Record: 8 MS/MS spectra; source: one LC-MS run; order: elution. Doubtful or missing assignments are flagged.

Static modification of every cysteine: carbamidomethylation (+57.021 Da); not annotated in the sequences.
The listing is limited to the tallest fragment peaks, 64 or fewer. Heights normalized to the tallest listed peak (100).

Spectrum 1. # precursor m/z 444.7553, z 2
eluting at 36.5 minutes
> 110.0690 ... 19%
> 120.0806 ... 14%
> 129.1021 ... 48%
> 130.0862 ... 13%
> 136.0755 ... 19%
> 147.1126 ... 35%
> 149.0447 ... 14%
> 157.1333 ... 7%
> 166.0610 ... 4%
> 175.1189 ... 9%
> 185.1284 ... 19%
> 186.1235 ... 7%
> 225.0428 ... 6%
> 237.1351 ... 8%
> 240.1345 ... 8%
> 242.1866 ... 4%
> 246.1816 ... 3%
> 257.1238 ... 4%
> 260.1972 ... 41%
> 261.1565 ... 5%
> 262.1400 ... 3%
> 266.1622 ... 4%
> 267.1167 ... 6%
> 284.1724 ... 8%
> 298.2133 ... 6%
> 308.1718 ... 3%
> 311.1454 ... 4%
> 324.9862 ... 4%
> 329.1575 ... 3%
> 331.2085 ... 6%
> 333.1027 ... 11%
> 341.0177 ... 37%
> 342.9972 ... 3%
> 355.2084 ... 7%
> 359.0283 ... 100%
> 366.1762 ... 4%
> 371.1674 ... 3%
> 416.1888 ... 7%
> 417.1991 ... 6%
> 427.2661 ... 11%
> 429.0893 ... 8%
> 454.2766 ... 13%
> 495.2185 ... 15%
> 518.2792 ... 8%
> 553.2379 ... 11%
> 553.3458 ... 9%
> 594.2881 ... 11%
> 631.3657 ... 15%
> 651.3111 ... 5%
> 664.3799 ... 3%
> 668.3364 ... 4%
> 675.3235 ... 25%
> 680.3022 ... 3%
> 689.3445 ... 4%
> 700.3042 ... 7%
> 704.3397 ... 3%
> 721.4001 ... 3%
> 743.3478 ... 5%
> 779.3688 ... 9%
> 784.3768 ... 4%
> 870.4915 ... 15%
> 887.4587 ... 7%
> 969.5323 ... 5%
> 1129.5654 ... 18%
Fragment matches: 147.1126: y1, 260.1972: y2, 518.2792: y4, 631.3657: y5, 129.1021: y1-H2O, 130.0862: y1-NH3, 242.1866: y2-H2O, 240.1345: b2-H2O
Call: EKIEELK (0.80) or EKIEEIK (0.10)
Leucine and isoleucine cannot be told apart here.
Neutral mass: 887.496 Da
Another precursor seems to contribute: VHEEVGQVVAHK (3+), giving 237.1351: b2, 284.1724: y2, 355.2084: y3, 366.1762: b3, 454.2766: y4, 495.2185: b4, 553.3458: y5, 594.2881: b5, 651.3111: b6, 779.3688: b7

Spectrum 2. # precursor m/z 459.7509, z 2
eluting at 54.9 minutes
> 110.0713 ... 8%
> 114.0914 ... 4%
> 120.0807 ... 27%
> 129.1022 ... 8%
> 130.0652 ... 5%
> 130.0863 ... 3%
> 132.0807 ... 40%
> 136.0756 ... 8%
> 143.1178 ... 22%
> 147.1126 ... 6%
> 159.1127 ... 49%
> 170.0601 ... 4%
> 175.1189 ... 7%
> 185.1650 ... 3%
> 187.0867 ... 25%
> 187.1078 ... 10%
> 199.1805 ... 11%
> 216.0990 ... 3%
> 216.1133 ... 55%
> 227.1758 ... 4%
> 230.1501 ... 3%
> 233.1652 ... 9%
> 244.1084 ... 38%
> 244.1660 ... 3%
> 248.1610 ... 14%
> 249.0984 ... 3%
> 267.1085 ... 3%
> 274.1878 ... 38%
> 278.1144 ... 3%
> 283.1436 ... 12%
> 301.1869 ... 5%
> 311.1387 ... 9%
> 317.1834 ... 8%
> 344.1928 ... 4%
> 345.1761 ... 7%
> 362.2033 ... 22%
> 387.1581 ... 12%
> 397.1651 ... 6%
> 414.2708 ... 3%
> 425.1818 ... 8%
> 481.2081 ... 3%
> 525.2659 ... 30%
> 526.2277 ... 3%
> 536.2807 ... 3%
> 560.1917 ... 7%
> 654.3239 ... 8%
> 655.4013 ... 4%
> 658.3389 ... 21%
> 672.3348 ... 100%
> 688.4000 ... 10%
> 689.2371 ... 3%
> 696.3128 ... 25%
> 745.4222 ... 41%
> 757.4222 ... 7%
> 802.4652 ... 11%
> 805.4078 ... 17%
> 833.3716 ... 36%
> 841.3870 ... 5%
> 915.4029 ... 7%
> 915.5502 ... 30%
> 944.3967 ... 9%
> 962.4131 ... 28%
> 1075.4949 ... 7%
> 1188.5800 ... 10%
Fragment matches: 147.1126: y1, 244.1660: y2, 301.1869: y3, 414.2708: y4, 658.3389: y6, 805.4078: y7, 129.1022: y1-H2O, 130.0863: y1-NH3, 233.1652: a2, 120.0807: immonium F
Call: LFDEIGPK (0.90)
Formula: C43H67N9O13
Calculated monoisotopic mass: 917.4858 Da
Share of listed intensity explained: 11%
Neutral mass: 917.487 Da
Another precursor seems to contribute: SVLIEHCFDVR (3+), giving 175.1189: y1, 187.1078: b2, 274.1878: y2, 536.2807: y4, 696.3128: y5, 833.3716: y6, 962.4131: y7, 1075.4949: y8, 1188.5800: y9

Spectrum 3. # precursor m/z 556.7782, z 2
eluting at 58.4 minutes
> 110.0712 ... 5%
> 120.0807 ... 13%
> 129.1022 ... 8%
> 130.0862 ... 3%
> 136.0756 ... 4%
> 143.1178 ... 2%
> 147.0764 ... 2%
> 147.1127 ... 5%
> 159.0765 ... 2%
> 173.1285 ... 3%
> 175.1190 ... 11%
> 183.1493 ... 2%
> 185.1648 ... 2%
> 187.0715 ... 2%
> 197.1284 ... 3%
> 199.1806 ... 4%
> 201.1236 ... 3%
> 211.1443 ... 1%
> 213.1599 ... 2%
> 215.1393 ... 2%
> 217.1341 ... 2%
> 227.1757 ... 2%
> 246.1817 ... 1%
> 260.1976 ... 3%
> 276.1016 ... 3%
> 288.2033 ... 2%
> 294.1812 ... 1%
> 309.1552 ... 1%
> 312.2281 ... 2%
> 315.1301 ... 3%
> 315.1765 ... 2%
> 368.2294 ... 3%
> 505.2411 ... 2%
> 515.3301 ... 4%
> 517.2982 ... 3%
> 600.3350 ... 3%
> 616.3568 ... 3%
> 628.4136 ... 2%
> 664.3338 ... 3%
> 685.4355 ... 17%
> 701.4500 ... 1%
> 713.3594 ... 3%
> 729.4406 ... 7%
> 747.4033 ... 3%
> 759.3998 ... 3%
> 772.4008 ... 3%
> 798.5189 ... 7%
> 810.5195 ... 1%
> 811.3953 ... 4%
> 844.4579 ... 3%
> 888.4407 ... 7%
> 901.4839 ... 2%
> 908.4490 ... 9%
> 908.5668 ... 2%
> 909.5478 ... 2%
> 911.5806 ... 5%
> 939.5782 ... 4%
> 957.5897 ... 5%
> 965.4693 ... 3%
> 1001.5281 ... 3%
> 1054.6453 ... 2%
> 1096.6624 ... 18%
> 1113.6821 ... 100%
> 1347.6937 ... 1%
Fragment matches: 147.1127: y1, 260.1976: y2, 517.2982: y5, 664.3338: y6, 811.3953: y7, 908.4490: y8, 965.4693: y9, 129.1022: y1-H2O, 130.0862: y1-NH3, 600.3350: y6-CH4SO, 747.4033: y7-CH4SO, 844.4579: y8-CH4SO, 120.0807: immonium F
Call: FGPFM(+15.99)GAEIK (0.90)
Formula: C52H77N11O14S
Calculated monoisotopic mass: 1111.5372 Da
Share of listed intensity explained: 18%
Neutral mass: 1111.542 Da
Another precursor seems to contribute: RFQAILPLR (2+), giving 175.1190: y1, 288.2033: y2, 616.3568: b5, 729.4406: b6, 810.5195: y7, 939.5782: b8, 957.5897: y8

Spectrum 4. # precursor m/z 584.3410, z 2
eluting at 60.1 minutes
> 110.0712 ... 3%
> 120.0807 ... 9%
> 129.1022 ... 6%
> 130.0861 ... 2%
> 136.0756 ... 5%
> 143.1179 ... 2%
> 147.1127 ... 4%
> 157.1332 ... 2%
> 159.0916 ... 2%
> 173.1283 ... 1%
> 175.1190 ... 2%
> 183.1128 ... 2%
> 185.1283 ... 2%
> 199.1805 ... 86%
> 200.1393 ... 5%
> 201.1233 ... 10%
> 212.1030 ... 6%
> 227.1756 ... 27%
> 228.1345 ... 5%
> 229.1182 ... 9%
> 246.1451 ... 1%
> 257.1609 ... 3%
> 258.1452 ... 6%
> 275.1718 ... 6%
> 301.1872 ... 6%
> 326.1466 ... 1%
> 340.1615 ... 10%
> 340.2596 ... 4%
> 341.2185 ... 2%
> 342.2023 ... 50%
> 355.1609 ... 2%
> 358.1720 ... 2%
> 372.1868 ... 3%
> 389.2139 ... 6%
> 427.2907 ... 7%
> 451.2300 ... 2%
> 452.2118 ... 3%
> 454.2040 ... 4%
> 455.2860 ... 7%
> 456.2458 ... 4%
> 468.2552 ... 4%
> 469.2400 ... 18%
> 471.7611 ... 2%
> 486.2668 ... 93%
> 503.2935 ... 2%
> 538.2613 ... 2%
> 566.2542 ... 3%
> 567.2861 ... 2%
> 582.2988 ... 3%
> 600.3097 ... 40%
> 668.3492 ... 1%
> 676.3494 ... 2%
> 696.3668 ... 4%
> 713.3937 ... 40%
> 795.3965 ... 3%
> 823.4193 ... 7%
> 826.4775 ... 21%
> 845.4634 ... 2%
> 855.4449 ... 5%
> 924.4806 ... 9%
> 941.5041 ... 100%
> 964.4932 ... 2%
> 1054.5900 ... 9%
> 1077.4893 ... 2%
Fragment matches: 147.1127: y1, 275.1718: y2, 389.2139: y3, 486.2668: y4, 600.3097: y5, 713.3937: y6, 826.4775: y7, 941.5041: y8, 1054.5900: y9, 227.1756: b2, 342.2023: b3, 455.2860: b4, 129.1022: y1-H2O, 130.0861: y1-NH3, 257.1609: y2-H2O, 258.1452: y2-NH3, 372.1868: y3-NH3, 468.2552: y4-H2O, 469.2400: y4-NH3, 696.3668: y6-NH3, 924.4806: y8-NH3, 199.1805: a2, 427.2907: a4, 200.1393: int LN-CO, 201.1233: int ID-CO, 212.1030: int NP, 228.1345: int LN, 229.1182: int ID, 326.1466: int NPN, 340.1615: int PNQ, 341.2185: int ILN, 454.2040: int NPNQ, 456.2458: int DILN
Call: LIDILNPNQK (0.99)
Formula: C52H90N14O16
Calculated monoisotopic mass: 1166.6659 Da
Share of listed intensity explained: 88%
Neutral mass: 1166.667 Da

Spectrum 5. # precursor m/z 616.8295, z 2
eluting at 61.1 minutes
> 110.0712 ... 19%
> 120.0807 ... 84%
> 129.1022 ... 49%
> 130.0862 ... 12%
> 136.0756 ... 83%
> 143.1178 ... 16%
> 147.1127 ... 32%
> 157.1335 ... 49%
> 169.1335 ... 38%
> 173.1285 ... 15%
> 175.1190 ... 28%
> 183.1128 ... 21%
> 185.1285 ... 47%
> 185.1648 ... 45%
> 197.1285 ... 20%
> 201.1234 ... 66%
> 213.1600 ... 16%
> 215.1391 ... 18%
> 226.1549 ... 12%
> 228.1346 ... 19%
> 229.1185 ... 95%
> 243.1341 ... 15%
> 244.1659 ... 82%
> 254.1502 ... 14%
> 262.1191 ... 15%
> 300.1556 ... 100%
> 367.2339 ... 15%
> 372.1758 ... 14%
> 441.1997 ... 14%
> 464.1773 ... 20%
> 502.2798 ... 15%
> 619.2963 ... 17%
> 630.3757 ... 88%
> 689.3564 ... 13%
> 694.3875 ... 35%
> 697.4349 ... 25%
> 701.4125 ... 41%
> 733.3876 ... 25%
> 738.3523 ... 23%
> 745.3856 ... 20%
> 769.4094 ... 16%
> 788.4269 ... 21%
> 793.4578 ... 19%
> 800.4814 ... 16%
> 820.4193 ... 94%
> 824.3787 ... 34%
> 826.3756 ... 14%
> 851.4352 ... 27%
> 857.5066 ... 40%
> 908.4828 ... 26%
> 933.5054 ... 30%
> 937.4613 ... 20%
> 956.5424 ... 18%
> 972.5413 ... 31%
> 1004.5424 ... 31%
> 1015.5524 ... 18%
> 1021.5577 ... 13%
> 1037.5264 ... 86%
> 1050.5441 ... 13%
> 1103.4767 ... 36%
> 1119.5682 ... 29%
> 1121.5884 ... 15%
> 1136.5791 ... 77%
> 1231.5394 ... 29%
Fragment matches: 147.1127: y1, 244.1659: y2, 733.3876: y7, 820.4193: y8, 933.5054: y9, 1004.5424: y10, 1119.5682: y11, 229.1185: b2, 300.1556: b3, 129.1022: y1-H2O, 130.0862: y1-NH3, 226.1549: y2-H2O, 201.1234: a2, 262.1191: int GGF, 120.0807: immonium F
Call: LDALSDGGFIPK (0.99)
Formula: C56H89N13O18
Calculated monoisotopic mass: 1231.6449 Da
Share of listed intensity explained: 36%
Neutral mass: 1231.644 Da

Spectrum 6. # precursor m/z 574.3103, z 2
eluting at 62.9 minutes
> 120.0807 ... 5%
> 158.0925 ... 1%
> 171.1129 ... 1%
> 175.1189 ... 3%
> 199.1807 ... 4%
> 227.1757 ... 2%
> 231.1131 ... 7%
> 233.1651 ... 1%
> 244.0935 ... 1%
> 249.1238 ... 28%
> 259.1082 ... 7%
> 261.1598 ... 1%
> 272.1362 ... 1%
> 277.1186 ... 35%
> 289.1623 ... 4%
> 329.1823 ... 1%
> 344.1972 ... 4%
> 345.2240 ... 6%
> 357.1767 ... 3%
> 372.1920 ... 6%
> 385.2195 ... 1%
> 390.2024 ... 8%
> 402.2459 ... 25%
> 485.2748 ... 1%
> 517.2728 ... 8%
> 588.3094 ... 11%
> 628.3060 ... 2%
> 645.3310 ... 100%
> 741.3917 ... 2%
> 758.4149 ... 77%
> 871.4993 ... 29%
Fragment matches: 175.1189: y1, 289.1623: y3, 402.2459: y4, 517.2728: y5, 588.3094: y6, 645.3310: y7, 758.4149: y8, 871.4993: y9, 277.1186: b2, 390.2024: b3, 158.0925: y1-NH3, 272.1362: y3-NH3, 385.2195: y4-NH3, 628.3060: y7-NH3, 741.3917: y8-NH3, 259.1082: b2-H2O, 372.1920: b3-H2O, 485.2748: b4-H2O, 249.1238: a2, 171.1129: int LG, 199.1807: int IL-CO, 227.1757: int IL, 233.1651: int FI-CO, 244.0935: int GAD, 261.1598: int FI, 357.1767: int LGAD, 120.0807: immonium F
Call: EFILGADIGGR (0.99)
Formula: C51H82N14O16
Calculated monoisotopic mass: 1146.6033 Da
Share of listed intensity explained: 95%
Neutral mass: 1146.606 Da

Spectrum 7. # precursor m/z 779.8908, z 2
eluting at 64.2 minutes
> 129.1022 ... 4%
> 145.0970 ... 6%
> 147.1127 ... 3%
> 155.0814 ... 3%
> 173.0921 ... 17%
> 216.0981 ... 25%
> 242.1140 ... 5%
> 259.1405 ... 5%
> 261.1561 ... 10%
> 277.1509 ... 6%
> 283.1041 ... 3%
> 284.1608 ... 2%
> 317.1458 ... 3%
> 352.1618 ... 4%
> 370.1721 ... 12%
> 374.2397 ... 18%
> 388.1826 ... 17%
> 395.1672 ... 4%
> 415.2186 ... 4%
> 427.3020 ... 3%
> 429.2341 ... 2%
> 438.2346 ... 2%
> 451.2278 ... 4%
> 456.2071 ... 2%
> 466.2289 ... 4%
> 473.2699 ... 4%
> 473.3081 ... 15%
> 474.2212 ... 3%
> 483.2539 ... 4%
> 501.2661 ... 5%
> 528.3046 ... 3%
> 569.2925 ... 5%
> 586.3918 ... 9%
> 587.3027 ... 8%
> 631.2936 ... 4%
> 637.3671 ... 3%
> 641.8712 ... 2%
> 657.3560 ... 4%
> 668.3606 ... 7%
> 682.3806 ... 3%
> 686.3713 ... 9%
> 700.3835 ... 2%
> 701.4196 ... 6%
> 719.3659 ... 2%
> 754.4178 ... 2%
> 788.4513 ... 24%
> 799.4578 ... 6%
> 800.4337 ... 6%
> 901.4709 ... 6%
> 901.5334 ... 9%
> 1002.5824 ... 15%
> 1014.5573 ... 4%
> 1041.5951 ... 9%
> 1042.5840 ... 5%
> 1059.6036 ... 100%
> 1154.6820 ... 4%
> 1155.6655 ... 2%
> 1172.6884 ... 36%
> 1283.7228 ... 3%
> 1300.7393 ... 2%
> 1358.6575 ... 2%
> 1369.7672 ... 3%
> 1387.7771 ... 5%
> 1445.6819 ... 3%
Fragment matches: 637.3671: y5, 800.4337: y6, 901.4709: y7, 1014.5573: y8, 1358.6575: y11, 1445.6819: y12
Call: ISDDNLTYTFTLR (0.90)
Formula: C69H107N17O24
Calculated monoisotopic mass: 1557.7675 Da
Share of listed intensity explained: 5%
Neutral mass: 1557.767 Da

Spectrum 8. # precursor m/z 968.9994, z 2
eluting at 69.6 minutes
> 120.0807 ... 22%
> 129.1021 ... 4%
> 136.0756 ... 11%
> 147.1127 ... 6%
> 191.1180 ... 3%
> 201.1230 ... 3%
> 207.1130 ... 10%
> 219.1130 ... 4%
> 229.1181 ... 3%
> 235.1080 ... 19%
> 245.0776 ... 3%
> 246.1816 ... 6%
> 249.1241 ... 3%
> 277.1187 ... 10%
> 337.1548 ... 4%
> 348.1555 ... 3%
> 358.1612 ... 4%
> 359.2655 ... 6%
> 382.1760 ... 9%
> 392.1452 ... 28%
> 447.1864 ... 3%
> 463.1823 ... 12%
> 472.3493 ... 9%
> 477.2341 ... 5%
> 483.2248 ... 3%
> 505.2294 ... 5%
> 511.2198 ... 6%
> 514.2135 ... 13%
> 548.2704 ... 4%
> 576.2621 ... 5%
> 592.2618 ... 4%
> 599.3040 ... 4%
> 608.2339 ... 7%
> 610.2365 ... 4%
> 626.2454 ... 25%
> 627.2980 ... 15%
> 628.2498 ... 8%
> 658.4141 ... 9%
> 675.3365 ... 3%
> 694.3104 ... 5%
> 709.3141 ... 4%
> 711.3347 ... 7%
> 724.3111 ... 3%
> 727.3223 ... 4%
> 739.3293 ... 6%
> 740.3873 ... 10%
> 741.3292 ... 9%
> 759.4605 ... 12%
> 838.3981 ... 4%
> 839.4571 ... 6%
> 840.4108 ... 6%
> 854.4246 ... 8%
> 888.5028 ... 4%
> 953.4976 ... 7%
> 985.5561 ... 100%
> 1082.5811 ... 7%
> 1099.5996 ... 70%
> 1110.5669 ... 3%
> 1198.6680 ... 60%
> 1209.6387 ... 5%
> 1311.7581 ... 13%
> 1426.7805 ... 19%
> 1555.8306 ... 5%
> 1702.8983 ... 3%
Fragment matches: 147.1127: y1, 246.1816: y2, 359.2655: y3, 472.3493: y4, 658.4141: y6, 759.4605: y7, 888.5028: y8, 985.5561: y9, 1099.5996: y10, 1198.6680: y11, 1311.7581: y12, 1426.7805: y13, 1555.8306: y14, 1702.8983: y15, 235.1080: b2, 382.1760: b3, 511.2198: b4, 626.2454: b5, 739.3293: b6, 838.3981: b7, 129.1021: y1-H2O, 1082.5811: y10-NH3, 608.2339: b5-H2O, 207.1130: a2, 483.2248: a4, 711.3347: a6, 191.1180: int AF-CO, 201.1230: int DI-CO, 219.1130: int AF, 229.1181: int DI, 245.0776: int ED, 249.1241: int FE-CO, 277.1187: int FE, 348.1555: int AFE, 358.1612: int EDI, 392.1452: int FED, 463.1823: int AFED, 505.2294: int FEDI, 514.2135: int PETGE, 627.2980: int PETGEI, 120.0807: immonium F, 136.0756: immonium Y
Call: YAFEDIVNPETGEIIVK (0.99)
Formula: C89H137N19O29
Calculated monoisotopic mass: 1935.9830 Da
Share of listed intensity explained: 83%
Neutral mass: 1935.984 Da

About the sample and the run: Proteins were subjected to digestion with trypsin. Instrument for these spectra: Orbitrap Exploris 480.